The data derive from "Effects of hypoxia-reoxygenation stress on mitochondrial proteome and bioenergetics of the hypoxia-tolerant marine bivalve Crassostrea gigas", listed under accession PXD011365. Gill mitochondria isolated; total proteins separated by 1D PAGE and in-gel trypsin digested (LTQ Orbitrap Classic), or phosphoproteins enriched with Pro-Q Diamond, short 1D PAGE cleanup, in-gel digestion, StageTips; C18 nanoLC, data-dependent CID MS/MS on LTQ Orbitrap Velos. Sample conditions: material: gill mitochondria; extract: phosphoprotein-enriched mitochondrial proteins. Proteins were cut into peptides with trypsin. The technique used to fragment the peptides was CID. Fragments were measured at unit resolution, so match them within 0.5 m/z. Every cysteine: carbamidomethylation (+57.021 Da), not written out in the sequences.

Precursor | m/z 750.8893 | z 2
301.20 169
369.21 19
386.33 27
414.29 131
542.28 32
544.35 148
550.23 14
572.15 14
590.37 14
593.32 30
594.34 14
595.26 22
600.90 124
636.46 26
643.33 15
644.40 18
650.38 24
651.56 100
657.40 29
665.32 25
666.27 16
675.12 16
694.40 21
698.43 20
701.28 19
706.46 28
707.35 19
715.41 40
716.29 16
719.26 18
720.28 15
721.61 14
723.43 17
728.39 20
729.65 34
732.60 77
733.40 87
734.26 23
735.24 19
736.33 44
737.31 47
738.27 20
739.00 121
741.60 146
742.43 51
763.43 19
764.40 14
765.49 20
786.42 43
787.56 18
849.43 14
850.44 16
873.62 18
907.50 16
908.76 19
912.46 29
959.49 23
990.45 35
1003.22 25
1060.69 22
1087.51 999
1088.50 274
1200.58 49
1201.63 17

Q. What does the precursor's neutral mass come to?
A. 1499.764 Da, the result of (m/z minus 1.00728) times 2.

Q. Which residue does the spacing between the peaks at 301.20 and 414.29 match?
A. The gap amounts to 113.09; the matching residue is leucine or isoleucine (L/I) at residue mass 113.08.

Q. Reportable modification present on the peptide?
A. No modification to report.

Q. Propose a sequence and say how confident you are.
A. SNVLPGFEDPNALK (confident, 99%)

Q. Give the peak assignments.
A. 301.20 (b3) | 386.33 (a4) | 414.29 (b4) | 542.28 (y5) | 544.35 (y10^2) | 600.90 (y11^2) | 650.38 (y12^2) | 657.40 (y6) | 715.41 (b7) | 716.29 (b7 iso1) | 741.60 (precursor-18^2) | 786.42 (y7) | 787.56 (y7 iso1) | 959.49 (b9) | 990.45 (y9) | 1087.51 (y10) | 1088.50 (y10 iso1) | 1200.58 (y11) | 1201.63 (y11 iso1)